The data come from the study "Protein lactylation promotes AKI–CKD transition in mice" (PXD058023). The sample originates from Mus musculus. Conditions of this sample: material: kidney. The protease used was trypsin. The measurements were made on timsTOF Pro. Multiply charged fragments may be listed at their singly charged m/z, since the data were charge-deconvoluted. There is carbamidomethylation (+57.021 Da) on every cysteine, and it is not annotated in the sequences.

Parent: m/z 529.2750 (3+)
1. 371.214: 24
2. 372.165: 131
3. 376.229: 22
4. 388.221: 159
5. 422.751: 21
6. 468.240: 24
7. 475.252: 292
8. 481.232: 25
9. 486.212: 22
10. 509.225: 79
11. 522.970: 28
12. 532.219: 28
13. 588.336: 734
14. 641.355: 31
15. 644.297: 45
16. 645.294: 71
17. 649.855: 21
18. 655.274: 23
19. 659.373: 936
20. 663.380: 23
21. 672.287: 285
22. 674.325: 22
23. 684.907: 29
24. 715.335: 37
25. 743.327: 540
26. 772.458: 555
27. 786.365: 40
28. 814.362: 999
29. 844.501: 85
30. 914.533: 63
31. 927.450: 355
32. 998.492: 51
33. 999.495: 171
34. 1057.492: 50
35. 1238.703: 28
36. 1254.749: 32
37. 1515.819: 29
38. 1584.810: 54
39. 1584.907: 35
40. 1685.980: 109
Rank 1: HNAWYAALALSPGSK - 0.99
Modified residues: none
Error: -1.1 ppm
Bonds covered: 8 of 14
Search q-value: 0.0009
Taxon: Mus musculus
Peak identities: b7 814.362, y7 659.373, y6 588.336, y8 772.458, b6 743.327, b8 927.450, y5 475.252, b5 672.287, y4 388.221, b6^2+ 372.165, b4 509.225, y10 914.533, b9 998.492, a5 644.297, a7 786.365, a6 715.335, y7-18 641.355, a4 481.232